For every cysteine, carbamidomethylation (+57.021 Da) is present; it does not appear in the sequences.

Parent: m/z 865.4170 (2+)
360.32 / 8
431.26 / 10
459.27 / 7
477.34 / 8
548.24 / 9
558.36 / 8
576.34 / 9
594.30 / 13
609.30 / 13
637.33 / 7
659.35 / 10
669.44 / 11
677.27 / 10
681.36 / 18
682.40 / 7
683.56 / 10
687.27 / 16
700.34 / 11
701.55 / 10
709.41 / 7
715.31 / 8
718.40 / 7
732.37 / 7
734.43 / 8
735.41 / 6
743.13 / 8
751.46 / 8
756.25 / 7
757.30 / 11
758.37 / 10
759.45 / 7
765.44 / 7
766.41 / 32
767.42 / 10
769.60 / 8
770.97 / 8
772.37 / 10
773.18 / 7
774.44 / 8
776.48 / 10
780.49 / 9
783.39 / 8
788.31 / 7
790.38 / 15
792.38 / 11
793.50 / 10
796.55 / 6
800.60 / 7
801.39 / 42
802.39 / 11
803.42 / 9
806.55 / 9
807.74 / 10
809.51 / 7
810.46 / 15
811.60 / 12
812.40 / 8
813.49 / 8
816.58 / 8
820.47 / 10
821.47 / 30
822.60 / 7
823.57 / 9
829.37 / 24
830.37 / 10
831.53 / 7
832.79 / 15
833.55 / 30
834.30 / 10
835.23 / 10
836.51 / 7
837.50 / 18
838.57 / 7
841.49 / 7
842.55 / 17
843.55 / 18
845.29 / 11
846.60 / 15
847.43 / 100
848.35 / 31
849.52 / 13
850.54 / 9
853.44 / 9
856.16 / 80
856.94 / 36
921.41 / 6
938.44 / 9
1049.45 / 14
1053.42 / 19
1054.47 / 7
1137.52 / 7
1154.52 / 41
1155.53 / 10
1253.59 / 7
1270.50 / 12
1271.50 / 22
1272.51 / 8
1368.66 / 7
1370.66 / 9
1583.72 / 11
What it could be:
* VVYDVTDQESYANVK | 99%
Mods: none
Calculated mass: 1728.8206 Da
Precursor error: -0.7 ppm
Explained intensity: 31%
Specificity: one end was not made by the enzyme
Residues whose order the peaks leave open: N13-V14
Annotation: 360.32 (y3); 431.26 (y4); 459.27 (b4-18); 477.34 (b4); 548.24 (a5); 558.36 (b5-18); 576.34 (b5); 594.30 (y5); 659.35 (b6-18); 677.27 (b6); 681.36 (y6); 682.40 (y6 isotope); 766.41 (y13^2+); 774.44 (b7-18); 792.38 (b7); 810.46 (y7); 856.16 (prec-18^2+); 921.41 (y8-17); 938.44 (y8); 1049.45 (b9); 1053.42 (y9); 1054.47 (y9 isotope); 1137.52 (y10-17); 1154.52 (y10); 1155.53 (y10 isotope); 1253.59 (y11); 1368.66 (y12); 1370.66 (b12); 1583.72 (b14)

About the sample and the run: The sample: run type: standard; material: synthetic tryptic peptide pool. Instrument = Orbitrap Fusion ETD; fragmentation = CID. Fragment m/z values are accurate only to about 0.5. The sample consists of synthetic peptides.